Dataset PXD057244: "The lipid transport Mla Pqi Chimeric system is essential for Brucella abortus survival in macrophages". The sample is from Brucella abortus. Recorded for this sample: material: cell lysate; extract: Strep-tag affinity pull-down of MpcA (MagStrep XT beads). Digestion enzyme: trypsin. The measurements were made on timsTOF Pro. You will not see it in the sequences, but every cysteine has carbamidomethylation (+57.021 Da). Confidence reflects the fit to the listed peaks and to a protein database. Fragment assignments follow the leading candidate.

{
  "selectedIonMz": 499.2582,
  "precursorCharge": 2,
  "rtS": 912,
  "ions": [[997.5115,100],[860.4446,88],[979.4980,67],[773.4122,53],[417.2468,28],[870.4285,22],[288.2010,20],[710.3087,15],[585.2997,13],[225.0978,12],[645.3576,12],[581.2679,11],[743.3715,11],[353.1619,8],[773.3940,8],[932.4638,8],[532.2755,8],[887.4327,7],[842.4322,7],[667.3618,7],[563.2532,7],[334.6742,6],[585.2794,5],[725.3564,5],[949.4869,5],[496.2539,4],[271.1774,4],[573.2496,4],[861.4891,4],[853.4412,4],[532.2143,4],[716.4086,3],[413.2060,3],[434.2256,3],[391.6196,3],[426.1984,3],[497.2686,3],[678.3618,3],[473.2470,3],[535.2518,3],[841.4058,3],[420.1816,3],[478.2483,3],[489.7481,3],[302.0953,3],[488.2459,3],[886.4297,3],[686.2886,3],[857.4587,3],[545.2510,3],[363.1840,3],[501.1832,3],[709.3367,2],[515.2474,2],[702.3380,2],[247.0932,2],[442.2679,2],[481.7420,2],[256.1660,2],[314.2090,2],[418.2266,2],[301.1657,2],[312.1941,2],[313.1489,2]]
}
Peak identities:
288.2010: y2
417.2468: y3
532.2755: y4
645.3576: y5
773.4122: y7
860.4446: y8
225.0978: b2
353.1619: b4
581.2679: b6
710.3087: b7
271.1774: y2-NH3
515.2474: y4-NH3
842.4322: y8-H2O
563.2532: b6-H2O
997.5115: precursor
Top candidate: HSGALDEIR (very high, 99%)
Formula: C41H68N14O15
Bond coverage: 6 of 8
Organism: Brucella abortus
Neutral mass: 996.502 Da
Residues whose order the peaks leave open: G3-A4, I8-R9
Likely interfering peptide: AAIGTPTPDR/2 at m/z 499.77, with b3 256.1660, y4 488.2459, y5 585.2997, y7 743.3715